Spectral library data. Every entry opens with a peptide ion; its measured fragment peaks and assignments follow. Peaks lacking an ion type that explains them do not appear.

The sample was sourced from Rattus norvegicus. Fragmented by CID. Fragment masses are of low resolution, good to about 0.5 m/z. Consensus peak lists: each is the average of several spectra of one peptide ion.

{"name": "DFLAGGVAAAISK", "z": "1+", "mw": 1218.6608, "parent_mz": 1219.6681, "ions": [[560.40,25,"y6"],[561.40,9,"y6 13C"],[642.30,15,"b7-H2O or y7-NH3"],[660.30,20,"b7"],[713.30,21,"b8-H2O"],[714.30,8,"b8-H2O 13C"],[716.40,10,"y8"],[731.40,23,"b8"],[773.40,32,"y9"],[784.40,33,"b9-H2O"],[785.40,10,"b9-H2O 13C"],[802.30,51,"b9"],[803.40,13,"b9 13C"],[844.40,26,"y10"],[855.40,61,"b10-H2O"],[856.40,17,"b10-H2O 13C"],[873.30,100,"b10"],[874.40,26,"b10 13C"],[957.50,14,"y11"],[968.50,32,"b11-H2O"],[969.50,10,"b11-H2O 13C"],[986.40,44,"b11"],[987.40,13,"b11 13C"],[1055.40,15,"b12-H2O"],[1073.40,15,"b12"],[1104.50,93,"y12"],[1105.50,31,"y12 13C"],[1201.50,59,"parent-H2O"]]}
Confidence: 0.99